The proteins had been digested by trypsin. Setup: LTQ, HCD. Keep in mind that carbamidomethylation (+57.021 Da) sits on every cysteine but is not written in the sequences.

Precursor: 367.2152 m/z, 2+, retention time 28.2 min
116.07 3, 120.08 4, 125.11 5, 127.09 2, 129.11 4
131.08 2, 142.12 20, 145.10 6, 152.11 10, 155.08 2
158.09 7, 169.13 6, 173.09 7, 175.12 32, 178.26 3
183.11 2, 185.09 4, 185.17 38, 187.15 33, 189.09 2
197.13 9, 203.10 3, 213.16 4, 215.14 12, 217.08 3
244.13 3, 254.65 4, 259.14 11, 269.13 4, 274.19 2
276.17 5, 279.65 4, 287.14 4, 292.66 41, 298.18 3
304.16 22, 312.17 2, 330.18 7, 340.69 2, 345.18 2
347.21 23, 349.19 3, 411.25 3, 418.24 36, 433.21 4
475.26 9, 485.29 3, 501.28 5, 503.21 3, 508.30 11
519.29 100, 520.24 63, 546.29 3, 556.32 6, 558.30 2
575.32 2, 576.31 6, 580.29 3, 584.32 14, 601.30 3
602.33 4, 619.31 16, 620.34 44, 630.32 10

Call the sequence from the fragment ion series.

Neutral precursor mass: 732.416 Da, from m/z 367.2152 at charge 2+.

Start at 19.018 (water plus a proton) and follow the y series from the C-terminus:
y1 175.12: +156.10 = R
y2 276.17: +101.05 = T
y3 347.21: +71.04 = A
y4 418.24: +71.03 = A
y5 519.29: +101.05 = T
y6 620.34: +101.05 = T
From the final y ion to the full peptide (MH+): 113.08 = L/I

The peptide in the match is LTTAATR, at 732.413 Da by calculation. Caveat: nothing in these steps tells L from I.

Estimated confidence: 0.99
Peak assignments:
  519.29 y5+
  620.34 y6+
  418.24 y4+
  187.15 a2+
  175.12 y1+
  347.21 y3+
  215.14 b2+
  259.14 y2-NH3+
  197.13 b2-H2O+
  330.18 y3-NH3+
  158.09 y1-NH3+
  173.09 internal-TA
  145.10 internal-TA-CO
  276.17 y2+
  501.28 y5-H2O+
  602.33 y6-H2O+
  185.09 internal-TT-H2O
  244.13 internal-TAA
  298.18 b3-H2O+
  203.10 internal-TT
  155.08 internal-TA-H2O
  345.18 internal-TTAA